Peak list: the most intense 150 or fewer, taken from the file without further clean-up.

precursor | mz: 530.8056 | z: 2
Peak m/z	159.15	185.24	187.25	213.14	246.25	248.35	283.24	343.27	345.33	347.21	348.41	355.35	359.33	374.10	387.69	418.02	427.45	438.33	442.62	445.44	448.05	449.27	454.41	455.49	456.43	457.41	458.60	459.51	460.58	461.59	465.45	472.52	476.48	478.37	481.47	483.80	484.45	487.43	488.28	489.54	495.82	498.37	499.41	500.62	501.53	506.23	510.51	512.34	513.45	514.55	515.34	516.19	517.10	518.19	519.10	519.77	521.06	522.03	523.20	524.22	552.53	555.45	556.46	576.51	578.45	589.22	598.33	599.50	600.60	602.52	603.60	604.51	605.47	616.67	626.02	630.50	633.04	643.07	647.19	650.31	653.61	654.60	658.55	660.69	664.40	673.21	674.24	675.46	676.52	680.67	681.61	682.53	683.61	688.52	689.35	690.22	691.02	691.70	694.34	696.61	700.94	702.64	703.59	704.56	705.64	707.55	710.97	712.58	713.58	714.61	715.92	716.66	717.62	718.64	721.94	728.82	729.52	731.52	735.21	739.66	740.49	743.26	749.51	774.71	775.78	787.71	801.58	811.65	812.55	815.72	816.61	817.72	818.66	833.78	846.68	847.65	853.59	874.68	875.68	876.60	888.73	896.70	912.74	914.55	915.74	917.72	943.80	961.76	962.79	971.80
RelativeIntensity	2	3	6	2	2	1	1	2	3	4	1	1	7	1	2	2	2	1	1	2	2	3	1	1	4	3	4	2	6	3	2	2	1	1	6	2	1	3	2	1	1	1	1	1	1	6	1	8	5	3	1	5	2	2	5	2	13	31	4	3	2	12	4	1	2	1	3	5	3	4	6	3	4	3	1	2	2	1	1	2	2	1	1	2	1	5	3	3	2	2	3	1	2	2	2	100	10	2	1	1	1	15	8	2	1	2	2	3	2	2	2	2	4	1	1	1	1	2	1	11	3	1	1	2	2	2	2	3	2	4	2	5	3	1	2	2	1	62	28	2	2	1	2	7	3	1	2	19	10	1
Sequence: VSGDFPIVVK (prob. 99%)
Elemental formula: C50H81N11O14
Error: +0.2 ppm
Share of listed intensity explained: 36%
Order not fixed by the main ion series: none
Annotated peaks:
y3 345.33
y4 458.60
y5 555.45
y6 702.64
y7 817.72
y8 874.68
y9 961.76
b2 187.25
b4 359.33
b7 716.66
b8 815.72
b9 914.55
parent-18^2 522.03
y5 M+1 556.46
y6 M+1 703.59
b8 M+1 816.61
y7 M+1 818.66
y8 M+1 875.68
b9 M+1 915.74
y9 M+1 962.79

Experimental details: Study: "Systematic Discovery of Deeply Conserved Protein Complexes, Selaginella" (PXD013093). Species sampled: Selaginella moellendorffii. Conditions of this sample: run type: fraction series; material: green tissue; extract: native protein extract, size exclusion chromatography; fraction: SEC fraction 06. The sample was digested using trypsin. Instrument used: Orbitrap Fusion Lumos. Fragment masses are of low resolution, good to about 0.5 m/z.